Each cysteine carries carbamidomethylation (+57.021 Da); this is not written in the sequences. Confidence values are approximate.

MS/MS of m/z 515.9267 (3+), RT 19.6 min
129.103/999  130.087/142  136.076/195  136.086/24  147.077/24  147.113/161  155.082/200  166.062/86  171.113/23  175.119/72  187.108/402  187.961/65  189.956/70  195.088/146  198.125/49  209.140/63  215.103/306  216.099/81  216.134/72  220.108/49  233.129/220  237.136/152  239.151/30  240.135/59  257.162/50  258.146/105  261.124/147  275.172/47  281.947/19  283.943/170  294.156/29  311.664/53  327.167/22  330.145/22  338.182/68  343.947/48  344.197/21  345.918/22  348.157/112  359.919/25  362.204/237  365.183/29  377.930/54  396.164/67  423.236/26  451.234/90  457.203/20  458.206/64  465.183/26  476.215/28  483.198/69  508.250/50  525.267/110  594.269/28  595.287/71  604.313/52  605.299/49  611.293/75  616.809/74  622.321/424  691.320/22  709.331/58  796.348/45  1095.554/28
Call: AE(me)VHGSNSKPYSQK - 0.90
Mods: methylation on E2
Elemental formula: C66H104N20O23
Backbone bonds with an ion: 12 of 13
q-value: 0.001
From protein: Large ribosomal subunit protein uL4 (rplD, P61070)
Species: Treponema denticola
Observed mass: 1544.758 Da
Fragment assignments: y1 147.113, y2 275.172, y3 362.204, y4 525.267, y5 622.321, y5++ 311.664, y10 1095.554, y11++ 616.809, b2 215.103, b4 451.234, b5 508.250, b6 595.287, b7 709.331, b8 796.348, y1-H2O 129.103, y1-NH3 130.087, y2-H2O 257.162, y2-NH3 258.146, y3-H2O 344.197, y5-H2O 604.313, y5-NH3 605.299, b7-H2O 691.320, a2 187.108, a4 423.236, int HG 195.088, int SK-H2O 198.125, int VH-CO 209.140, int SQ 216.099, int SK 216.134, int PY-CO 233.129, int VH 237.136, int PY 261.124, int VHG 294.156, int PYS-H2O 330.145, int PYS 348.157, int HGSN 396.164, int PYSQ 476.215, immonium Y 136.076

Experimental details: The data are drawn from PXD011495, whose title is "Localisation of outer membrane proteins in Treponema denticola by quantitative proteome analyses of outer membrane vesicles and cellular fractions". The sample was taken from Treponema denticola ATCC 35405. Sample conditions: strain: ATCC 35405. Enzymatic digestion was performed using trypsin. The instrument was Q Exactive.